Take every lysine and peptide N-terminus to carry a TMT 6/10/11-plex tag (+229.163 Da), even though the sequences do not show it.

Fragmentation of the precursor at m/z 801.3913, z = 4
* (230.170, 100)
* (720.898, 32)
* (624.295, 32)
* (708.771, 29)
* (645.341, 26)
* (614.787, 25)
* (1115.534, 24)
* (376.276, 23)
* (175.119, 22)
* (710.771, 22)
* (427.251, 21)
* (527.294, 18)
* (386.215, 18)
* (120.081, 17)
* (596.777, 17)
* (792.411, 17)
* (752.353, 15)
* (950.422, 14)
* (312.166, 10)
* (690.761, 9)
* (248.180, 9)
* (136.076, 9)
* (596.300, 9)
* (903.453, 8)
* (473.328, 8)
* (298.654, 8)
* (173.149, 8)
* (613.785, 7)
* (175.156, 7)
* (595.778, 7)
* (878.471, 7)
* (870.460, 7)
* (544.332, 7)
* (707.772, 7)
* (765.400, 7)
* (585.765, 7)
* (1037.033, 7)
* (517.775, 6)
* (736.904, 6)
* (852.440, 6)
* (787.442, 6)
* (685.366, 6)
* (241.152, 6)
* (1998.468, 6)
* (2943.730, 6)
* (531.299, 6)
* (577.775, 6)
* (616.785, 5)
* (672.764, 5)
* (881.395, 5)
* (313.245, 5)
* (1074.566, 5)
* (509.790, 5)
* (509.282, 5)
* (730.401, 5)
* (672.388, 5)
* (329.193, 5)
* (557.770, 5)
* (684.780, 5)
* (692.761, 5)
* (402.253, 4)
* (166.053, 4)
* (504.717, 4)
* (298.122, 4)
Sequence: S[+79.9663]QVQESVSNDTM[+15.9949]VKPDSSTTPTPGR [strong, 90%]
Formula: C123[13C]8H219N34[15N]2O52PS; Theoretical neutral mass: 3201.5266 Da; Error: +2.9 ppm; Explained intensity: 39%; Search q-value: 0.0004; Neutral mass: 3201.536 Da; Stretches of unproven order: S1-V3, S6-V13, P15-D16, S17-T20, P21-T22, P23-G24
Peaks accounted for:
* (230.170, 100) (cleaved tag)
* (720.898, 32) (?)
* (624.295, 32) (b3)
* (708.771, 29) (?)
* (645.341, 26) (?)
* (614.787, 25) (?)
* (1115.534, 24) (y11)
* (376.276, 23) (?)
* (175.119, 22) (y1)
* (710.771, 22) (?)
* (427.251, 21) (b2-H3PO4)
* (527.294, 18) (y5)
* (386.215, 18) (?)
* (120.081, 17) (?)
* (596.777, 17) (?)
* (792.411, 17) (?)
* (752.353, 15) (b4)
* (950.422, 14) (b6-H2O)
* (312.166, 10) (y3-NH3)
* (690.761, 9) (?)
* (248.180, 9) (?)
* (136.076, 9) (?)
* (596.300, 9) (a3)
* (903.453, 8) (y9)
* (473.328, 8) (?)
* (298.654, 8) (?)
* (173.149, 8) (?)
* (613.785, 7) (?)
* (175.156, 7) (?)
* (595.778, 7) (?)
* (878.471, 7) (?)
* (870.460, 7) (?)
* (544.332, 7) (?)
* (707.772, 7) (?)
* (765.400, 7) (?)
* (585.765, 7) (?)
* (1037.033, 7) (?)
* (517.775, 6) (?)
* (736.904, 6) (y12++)
* (852.440, 6) (?)
* (787.442, 6) (?)
* (685.366, 6) (?)
* (241.152, 6) (?)
* (1998.468, 6) (?)
* (2943.730, 6) (?)
* (531.299, 6) (?)
* (577.775, 6) (?)
* (616.785, 5) (?)
* (672.764, 5) (?)
* (881.395, 5) (b5)
* (313.245, 5) (?)
* (1074.566, 5) (?)
* (509.790, 5) (?)
* (509.282, 5) (y5-H2O)
* (730.401, 5) (?)
* (672.388, 5) (?)
* (329.193, 5) (y3)
* (557.770, 5) (?)
* (684.780, 5) (?)
* (692.761, 5) (?)
* (402.253, 4) (?)
* (166.053, 4) (?)
* (504.717, 4) (?)
* (298.122, 4) (?)

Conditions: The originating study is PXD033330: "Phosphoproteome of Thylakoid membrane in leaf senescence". Origin (species): Arabidopsis thaliana. Experimental condition: material: leaf thylakoid membrane; extract: phosphopeptides (Fe3+-NTA IMAC enrichment); fraction: 03. Protein cleavage by trypsin. Note that the instrument was Q Exactive.